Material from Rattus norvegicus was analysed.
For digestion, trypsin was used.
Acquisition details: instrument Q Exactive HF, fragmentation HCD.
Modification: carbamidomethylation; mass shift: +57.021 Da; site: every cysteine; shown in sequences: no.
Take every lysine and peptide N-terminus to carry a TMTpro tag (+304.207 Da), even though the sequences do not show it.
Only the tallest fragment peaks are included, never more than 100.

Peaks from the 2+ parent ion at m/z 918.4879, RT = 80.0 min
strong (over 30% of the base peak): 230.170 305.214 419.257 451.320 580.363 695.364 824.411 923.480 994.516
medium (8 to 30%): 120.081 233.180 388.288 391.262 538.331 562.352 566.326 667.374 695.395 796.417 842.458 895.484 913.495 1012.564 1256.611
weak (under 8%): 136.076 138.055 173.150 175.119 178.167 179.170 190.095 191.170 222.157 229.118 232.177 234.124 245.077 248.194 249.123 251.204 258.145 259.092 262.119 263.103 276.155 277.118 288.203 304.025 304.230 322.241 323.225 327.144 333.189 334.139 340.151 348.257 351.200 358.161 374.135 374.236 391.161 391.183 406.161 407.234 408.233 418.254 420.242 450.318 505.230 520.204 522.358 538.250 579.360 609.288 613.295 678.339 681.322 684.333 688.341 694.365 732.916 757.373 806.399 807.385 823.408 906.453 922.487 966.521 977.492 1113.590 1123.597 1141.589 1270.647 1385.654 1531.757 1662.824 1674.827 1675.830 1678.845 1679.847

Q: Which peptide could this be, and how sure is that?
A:
1) NFEEVAFDEK, 0.99

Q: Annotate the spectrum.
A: 120.081: imm. F, 229.118: int(EV), 245.077: int(DE), 249.123: int(FE-CO), 259.092: int(EE), 263.103: int(FD), 277.118: int(FE), 305.214: cleaved tag, 334.139: int(AFD), 340.151: int(EEV-H2O), 358.161: int(EEV), 391.262: a1, 406.161: int(FEE), 419.257: b1, 451.320: y1, 505.230: int(FEEV), 538.331: a2, 562.352: y2-H2O, 566.326: b2, 580.363: y2, 667.374: a3, 678.339: b3-NH3, 695.364: b3, 695.395: y3, 796.417: a4, 806.399: b4-H2O, 807.385: b4-NH3, 824.411: b4, 842.458: y4, 895.484: y5-H2O, 906.453: b5-NH3, 913.495: y5, 923.480: b5, 966.521: a6, 977.492: b6-NH3, 994.516: b6, 1012.564: y6, 1113.590: a7, 1123.597: y7-H2O, 1141.589: b7, 1256.611: b8, 1270.647: y8, 1385.654: b9

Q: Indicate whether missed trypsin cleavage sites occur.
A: No.